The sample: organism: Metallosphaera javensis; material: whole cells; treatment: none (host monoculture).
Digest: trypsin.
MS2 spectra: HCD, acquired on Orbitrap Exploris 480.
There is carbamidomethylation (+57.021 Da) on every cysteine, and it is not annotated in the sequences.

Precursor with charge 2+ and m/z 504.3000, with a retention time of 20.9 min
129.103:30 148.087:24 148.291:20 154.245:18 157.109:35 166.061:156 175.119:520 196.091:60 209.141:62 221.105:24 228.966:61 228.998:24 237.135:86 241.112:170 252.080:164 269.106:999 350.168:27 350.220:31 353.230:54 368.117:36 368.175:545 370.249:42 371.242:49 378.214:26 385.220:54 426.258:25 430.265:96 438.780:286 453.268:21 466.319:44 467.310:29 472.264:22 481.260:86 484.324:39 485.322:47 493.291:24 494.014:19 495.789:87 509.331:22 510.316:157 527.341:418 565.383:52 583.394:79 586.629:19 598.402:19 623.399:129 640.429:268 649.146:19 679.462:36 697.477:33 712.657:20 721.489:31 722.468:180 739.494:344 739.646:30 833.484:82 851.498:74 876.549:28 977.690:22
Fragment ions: 157.11 -> y1-18; 175.12 -> y1; 209.14 -> int(HV-28); 237.14 -> int(HV); 241.11 -> a2; 269.11 -> b2; 350.17 -> b3-18; 350.22 -> int(HVI); 353.23 -> int(PVR); 368.18 -> b3; 370.25 -> y6^2; 430.27 -> y7-17^2; 438.78 -> y7^2; 481.26 -> b4; 495.79 -> precursor-17^2; 509.33 -> y4-18; 510.32 -> y4-17; 527.34 -> y4; 623.40 -> y5-17; 640.43 -> y5; 722.47 -> y6-17; 739.49 -> y6; 833.48 -> b7; 876.55 -> y7
First choice: MHVIPVRR
Conf.: 98%
Close rivals: nothing close
Chemical formula: C44H78N16O9S
Mass error: -0.4 ppm
Backbone bonds with an ion: 5 of 7
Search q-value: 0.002
Observed mass: 1006.585 Da